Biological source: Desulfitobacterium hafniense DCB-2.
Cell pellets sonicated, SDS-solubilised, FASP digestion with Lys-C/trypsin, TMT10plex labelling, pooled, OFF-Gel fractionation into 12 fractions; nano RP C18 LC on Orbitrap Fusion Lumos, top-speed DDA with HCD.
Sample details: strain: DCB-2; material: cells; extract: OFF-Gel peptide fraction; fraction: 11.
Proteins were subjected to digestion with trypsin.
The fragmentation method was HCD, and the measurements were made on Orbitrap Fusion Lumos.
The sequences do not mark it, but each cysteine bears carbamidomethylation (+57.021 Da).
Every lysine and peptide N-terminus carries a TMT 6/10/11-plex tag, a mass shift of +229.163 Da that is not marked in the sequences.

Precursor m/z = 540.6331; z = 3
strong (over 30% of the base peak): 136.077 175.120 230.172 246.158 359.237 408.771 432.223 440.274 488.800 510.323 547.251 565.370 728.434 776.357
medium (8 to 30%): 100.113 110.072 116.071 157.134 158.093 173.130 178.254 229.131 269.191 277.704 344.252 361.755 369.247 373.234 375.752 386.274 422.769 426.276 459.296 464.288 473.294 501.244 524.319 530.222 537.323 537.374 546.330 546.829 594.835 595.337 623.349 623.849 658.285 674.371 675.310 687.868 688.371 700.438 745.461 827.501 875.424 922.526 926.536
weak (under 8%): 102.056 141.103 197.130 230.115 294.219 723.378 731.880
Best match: RPVYVTQN[+0.9840]GEAR
How sure: 99%
Monoisotopic mass: 1618.8630 Da
Mass error: +8.9 ppm
Bond coverage: 9 of 11
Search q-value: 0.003
Protein: Antitoxin (Dhaf_0569, B8FUY9)
Taxon: Desulfitobacterium hafniense
Precursor neutral mass: 1618.877 Da
Residues the ladder does not order: P2-Y4
Annotation:
m/z 246.158: y2
m/z 432.223: y4
m/z 565.370: b3-NH3
m/z 175.120: y1
m/z 136.077: immonium Y
m/z 728.434: b4-NH3
m/z 776.357: y7
m/z 547.251: y5
m/z 230.172: intact tag
m/z 675.310: y6
m/z 688.371: int(PVYVTQ)
m/z 373.234: b4²⁺
m/z 623.849: b9²⁺ M+1
m/z 594.835: b8²⁺
m/z 464.288: b6-H2O²⁺
m/z 158.093: y1-NH3
m/z 745.461: b4
m/z 422.769: b5²⁺
m/z 623.349: b9²⁺
m/z 229.131: y2-NH3
m/z 687.868: b10²⁺
m/z 537.323: b7²⁺
m/z 473.294: b6²⁺
m/z 386.274: b1
m/z 530.222: y5-NH3
m/z 658.285: y6-NH3
m/z 875.424: y8
m/z 827.501: b5-NH3
m/z 197.130: int(PV)
m/z 230.115: int(TQ)
m/z 102.056: immonium E